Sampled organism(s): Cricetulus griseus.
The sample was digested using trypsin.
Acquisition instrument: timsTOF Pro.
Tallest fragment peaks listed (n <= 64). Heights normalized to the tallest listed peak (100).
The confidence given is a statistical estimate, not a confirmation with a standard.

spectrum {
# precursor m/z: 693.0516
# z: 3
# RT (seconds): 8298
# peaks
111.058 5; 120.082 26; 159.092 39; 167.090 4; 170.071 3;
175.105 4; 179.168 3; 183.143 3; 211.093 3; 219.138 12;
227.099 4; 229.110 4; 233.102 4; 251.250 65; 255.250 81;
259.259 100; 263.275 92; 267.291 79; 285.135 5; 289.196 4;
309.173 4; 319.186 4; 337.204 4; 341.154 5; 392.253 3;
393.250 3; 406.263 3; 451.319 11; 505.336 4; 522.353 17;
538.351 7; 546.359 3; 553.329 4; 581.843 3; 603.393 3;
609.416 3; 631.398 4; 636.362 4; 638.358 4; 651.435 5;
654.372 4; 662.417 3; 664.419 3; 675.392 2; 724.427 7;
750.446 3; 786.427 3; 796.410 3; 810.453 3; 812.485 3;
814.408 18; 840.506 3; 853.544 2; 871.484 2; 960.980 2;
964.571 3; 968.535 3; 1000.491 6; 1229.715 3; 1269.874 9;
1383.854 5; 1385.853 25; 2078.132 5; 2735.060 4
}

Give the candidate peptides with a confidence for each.
[+304.2071]-TFTC[+57.0215]WINSQLAK[+304.2071]
Estimated confidence: 99%

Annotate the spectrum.
y1	451.32
y2	522.35
y6	964.57
b1	406.26
b2	553.33
b3	654.37
b4	814.41
b5	1000.49
y2-NH3	505.34
b3-H2O	636.36
b4-H2O	796.41
imm F	120.08
imm W	159.09

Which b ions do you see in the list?
b1, b2, b3, b4 and b5.